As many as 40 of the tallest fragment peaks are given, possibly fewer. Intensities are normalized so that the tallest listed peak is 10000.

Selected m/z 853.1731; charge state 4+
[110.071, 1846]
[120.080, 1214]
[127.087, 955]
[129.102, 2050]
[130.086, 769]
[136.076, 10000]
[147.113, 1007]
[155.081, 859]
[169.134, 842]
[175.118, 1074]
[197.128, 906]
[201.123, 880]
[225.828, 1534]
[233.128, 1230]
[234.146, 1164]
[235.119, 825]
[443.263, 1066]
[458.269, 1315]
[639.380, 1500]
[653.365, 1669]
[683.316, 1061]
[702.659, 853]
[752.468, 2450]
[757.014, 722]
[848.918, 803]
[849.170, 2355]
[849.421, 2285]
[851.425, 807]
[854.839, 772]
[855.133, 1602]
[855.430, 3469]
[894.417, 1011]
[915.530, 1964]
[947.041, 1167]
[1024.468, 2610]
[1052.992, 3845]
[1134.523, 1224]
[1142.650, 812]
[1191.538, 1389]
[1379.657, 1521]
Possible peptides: {"NKVTPVLYLNYGPYSSYAPHYDSTFANISK": 0.90}
Modifications: none
Calculated mass: 3408.6667 Da
Share of listed intensity explained: 80%
Backbone bonds with an ion: 12 of 29
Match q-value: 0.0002
Observed mass: 3408.663 Da
Marked peaks:
- y1 +K, 147.113
- y2 +S, 234.146
- y12, 1379.657
- y16^2, 894.417
- y18^2 +PY, 1024.468
- y18^3, 683.316
- y19^2 +G, 1052.992
- y20^2 +Y, 1134.523
- y21^2 +N, 1191.538
- b4, 443.263
- b6 +PV, 639.380
- b7 +L, 752.468
- b8 +Y, 915.530
- b8^2, 458.269
- b10 +LN, 1142.650
- b11^2 +Y, 653.365
- y1-H2O, 129.102
- y1-NH3, 130.086
- parent-NH3^4, 848.918
- internal GP-CO, 127.087
- internal GP, 155.081
- internal PV-CO, 169.134
- internal PV, 197.128
- internal VT, 201.123
- internal PH, 235.119
- immonium H, 110.071
- immonium F, 120.080
- immonium Y, 136.076
- parent-NH3^4 iso1, 849.170
- parent-NH3^4 iso2, 849.421

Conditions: The sample is from Homo sapiens. Enzyme used for proteolysis: trypsin. How were the spectra acquired? On Q Exactive, using HCD.